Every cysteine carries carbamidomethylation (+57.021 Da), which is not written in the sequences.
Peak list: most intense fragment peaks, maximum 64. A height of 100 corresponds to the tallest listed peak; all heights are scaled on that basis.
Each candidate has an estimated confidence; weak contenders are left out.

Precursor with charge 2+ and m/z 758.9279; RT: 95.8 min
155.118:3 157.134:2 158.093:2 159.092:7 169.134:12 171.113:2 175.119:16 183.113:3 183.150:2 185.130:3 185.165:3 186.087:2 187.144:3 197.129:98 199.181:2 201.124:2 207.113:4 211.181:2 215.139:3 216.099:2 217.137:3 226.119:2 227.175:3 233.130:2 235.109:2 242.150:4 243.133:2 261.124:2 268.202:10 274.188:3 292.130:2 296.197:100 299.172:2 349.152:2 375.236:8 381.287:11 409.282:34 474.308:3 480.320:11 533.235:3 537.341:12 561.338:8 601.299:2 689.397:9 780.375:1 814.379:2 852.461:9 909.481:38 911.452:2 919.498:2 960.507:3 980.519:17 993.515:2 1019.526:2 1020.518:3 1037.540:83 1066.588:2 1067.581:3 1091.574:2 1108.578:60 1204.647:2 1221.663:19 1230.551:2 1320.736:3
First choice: (+26.02)-IGVLAGAGYQSVTVR 90%
Precursor mass error: +0.2 ppm
Intensity explained: 89%
Bonds covered: 13 of 14
Protein match: Gephyrin (BmGphn, A0A2Z6BY24)
Protein positions: 357-371
Species: Bombyx mori
Precursor neutral mass: 1515.841 Da
Assignments: y1 +R (175.12); y2 +V (274.19); y3 +T (375.24); y4 +V (474.31); y5 +S (561.34); y6 +Q (689.40); y7 +Y (852.46); y8 +G (909.48); y9 +A (980.52); y10 +G (1037.54); y11 +A (1108.58); y12 +L (1221.66); y13 +V (1320.74); b2 +(+26.02)-IG (197.13); b3 +V (296.20); b4 +L (409.28); b5 +A (480.32); b6 +G (537.34); y1-NH3 (158.09); y10-H2O (1019.53); y10-NH3 (1020.52); a2 (169.13); a3 (268.20); a4 (381.29); internal LA-CO (157.13); internal VT-H2O (183.11); internal LA (185.13); internal GAG (186.09); internal VT (201.12); internal QS (216.10); internal LAG (242.15); internal YQ (292.13); internal GYQ (349.15)

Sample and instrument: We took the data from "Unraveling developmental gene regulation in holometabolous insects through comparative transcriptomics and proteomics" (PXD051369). Species: Bombyx mori. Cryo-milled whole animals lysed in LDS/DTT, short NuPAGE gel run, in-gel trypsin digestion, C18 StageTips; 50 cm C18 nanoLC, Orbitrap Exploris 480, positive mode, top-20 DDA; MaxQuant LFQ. Digestion protease: trypsin. How were the spectra acquired? On Orbitrap Exploris 480, using HCD.